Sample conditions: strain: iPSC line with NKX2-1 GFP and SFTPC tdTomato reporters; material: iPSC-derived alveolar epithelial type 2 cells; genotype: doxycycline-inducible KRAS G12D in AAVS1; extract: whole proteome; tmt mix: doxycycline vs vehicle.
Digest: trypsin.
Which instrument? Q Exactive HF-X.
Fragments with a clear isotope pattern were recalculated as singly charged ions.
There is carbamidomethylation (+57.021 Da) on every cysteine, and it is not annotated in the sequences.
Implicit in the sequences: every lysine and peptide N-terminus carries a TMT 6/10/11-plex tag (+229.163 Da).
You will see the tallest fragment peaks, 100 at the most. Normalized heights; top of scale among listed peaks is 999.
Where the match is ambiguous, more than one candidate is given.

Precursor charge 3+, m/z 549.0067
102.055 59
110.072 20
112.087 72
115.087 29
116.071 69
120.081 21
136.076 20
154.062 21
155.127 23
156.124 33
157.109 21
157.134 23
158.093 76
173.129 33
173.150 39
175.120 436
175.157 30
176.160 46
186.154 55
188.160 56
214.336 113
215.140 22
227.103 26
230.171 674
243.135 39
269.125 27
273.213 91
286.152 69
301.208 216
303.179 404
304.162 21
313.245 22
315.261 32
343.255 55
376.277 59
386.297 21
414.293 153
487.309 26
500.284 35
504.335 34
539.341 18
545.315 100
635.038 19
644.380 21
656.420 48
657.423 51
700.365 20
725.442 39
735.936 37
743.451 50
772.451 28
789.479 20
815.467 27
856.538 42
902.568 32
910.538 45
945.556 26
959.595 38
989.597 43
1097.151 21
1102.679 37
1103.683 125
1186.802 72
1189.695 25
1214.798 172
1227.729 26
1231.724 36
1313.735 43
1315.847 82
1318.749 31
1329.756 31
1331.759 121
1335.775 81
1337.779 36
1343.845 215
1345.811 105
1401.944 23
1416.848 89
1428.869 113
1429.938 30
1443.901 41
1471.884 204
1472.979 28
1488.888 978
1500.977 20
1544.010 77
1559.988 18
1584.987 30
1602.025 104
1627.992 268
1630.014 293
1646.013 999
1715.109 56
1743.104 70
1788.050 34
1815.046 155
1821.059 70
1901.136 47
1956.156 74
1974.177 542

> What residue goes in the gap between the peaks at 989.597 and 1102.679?
It works out to 113.082, which fits leucine or isoleucine (L/I) (residue mass 113.084).

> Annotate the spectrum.
- 102.055: imm E
- 112.087: imm R-17
- 157.109: y1-18
- 158.093: y1-17
- 175.120: y1
- 230.171: intact tag
- 273.213: a1
- 286.152: y2-17
- 301.208: b1
- 303.179: y2
- 386.297: a2
- 414.293: b2
- 656.420: b4
- 725.442: b5-18
- 743.451: b5
- 772.451: y4-17
- 789.479: y4
- 856.538: b6
- 902.568: y5
- 989.597: y6
- 1102.679: y7
- 1231.724: y8

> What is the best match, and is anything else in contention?
AIELSLKEQR
Posterior probability: 99%